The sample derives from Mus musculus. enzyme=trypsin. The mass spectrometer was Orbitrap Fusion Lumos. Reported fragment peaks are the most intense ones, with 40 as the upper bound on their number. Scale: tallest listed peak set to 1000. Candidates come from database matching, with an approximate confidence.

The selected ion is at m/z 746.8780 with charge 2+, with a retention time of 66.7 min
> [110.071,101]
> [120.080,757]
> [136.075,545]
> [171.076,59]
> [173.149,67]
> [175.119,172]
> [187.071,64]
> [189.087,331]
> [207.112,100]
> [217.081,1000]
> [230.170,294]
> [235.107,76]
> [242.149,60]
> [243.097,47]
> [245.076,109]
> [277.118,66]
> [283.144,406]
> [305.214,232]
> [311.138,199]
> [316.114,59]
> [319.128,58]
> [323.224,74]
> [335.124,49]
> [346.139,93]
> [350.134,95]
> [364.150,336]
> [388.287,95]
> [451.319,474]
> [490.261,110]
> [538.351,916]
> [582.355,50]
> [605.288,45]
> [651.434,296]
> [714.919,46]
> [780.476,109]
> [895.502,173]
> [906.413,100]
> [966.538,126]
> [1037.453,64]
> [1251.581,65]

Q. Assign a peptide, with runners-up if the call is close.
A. SEFYADEISK(tmtpro)
Est. probability: 99%
Competing matches: none

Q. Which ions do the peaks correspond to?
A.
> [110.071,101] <?>
> [120.080,757] <immonium F>
> [136.075,545] <immonium Y>
> [171.076,59] <?>
> [173.149,67] <?>
> [175.119,172] <?>
> [187.071,64] <int(AD)>
> [189.087,331] <a(2)>
> [207.112,100] <int(YA-CO)>
> [217.081,1000] <b(2)>
> [230.170,294] <?>
> [235.107,76] <int(YA)>
> [242.149,60] <?>
> [243.097,47] <?>
> [245.076,109] <int(DE)>
> [277.118,66] <int(EF)>
> [283.144,406] <int(FY-CO)>
> [305.214,232] <cleaved tag>
> [311.138,199] <int(FY)>
> [316.114,59] <int(ADE)>
> [319.128,58] <?>
> [323.224,74] <?>
> [335.124,49] <?>
> [346.139,93] <b(3)-H2O>
> [350.134,95] <int(YAD)>
> [364.150,336] <b(3)>
> [388.287,95] <?>
> [451.319,474] <y(1)>
> [490.261,110] <?>
> [538.351,916] <y(2)>
> [582.355,50] <?>
> [605.288,45] <?>
> [651.434,296] <y(3)>
> [714.919,46] <?>
> [780.476,109] <y(4)>
> [895.502,173] <y(5)>
> [906.413,100] <?>
> [966.538,126] <y(6)>
> [1037.453,64] <?>
> [1251.581,65] <?>

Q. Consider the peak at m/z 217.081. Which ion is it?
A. Identity of m/z 217.081: b(2) - the first 2 residues (SE), charge 1+.

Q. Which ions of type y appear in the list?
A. y1, y2, y3, y4, y5 and y6.

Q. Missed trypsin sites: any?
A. It has none.

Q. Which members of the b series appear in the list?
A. b2 and b3.